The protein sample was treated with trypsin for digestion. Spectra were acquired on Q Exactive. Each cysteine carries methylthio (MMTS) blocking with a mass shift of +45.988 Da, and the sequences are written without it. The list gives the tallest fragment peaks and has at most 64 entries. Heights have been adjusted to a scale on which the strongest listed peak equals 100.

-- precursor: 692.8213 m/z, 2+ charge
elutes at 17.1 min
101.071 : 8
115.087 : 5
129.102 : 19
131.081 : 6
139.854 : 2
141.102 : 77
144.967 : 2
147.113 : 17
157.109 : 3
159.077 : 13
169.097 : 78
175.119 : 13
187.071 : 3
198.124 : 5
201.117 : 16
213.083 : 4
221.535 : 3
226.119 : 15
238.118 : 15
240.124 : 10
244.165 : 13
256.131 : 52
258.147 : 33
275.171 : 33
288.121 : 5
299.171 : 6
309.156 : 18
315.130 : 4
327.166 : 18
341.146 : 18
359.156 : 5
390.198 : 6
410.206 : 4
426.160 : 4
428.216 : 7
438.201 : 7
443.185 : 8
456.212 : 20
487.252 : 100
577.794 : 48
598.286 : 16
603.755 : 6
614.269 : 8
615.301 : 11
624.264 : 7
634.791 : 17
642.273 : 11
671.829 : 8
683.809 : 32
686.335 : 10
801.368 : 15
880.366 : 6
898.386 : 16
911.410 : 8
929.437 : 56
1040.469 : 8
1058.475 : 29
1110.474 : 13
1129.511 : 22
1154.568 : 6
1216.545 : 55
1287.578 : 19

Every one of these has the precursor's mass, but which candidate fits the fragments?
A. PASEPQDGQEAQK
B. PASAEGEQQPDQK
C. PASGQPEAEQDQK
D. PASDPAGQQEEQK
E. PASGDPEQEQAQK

B, namely PASAEGEQQPDQK.

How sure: confident
Fragment assignments:
m/z 101.071: imm. Q
m/z 129.102: y1-18
m/z 131.081: internal AS-28
m/z 141.102: a2
m/z 147.113: y1
m/z 159.077: internal AS
m/z 169.097: b2
m/z 187.071: internal EG
m/z 198.124: internal QP-28
m/z 226.119: internal QP
m/z 238.118: b3-18
m/z 256.131: b3
m/z 258.147: y2-17
m/z 275.171: y2
m/z 288.121: internal SAE
m/z 299.171: a4
m/z 309.156: b4-18
m/z 315.130: internal GEQ
m/z 327.166: b4
m/z 341.146: internal QPD
m/z 359.156: internal ASAE
m/z 390.198: y3
m/z 428.216: a5
m/z 438.201: b5-18
m/z 443.185: internal GEQQ
m/z 456.212: b5
m/z 487.252: y4
m/z 598.286: y5-17
m/z 624.264: b7-18
m/z 642.273: b7
m/z 683.809: p-18^2
m/z 898.386: b9
m/z 929.437: y8
m/z 1040.469: y9-18
m/z 1058.475: y9
m/z 1110.474: b11
m/z 1129.511: y10
m/z 1216.545: y11
m/z 1287.578: y12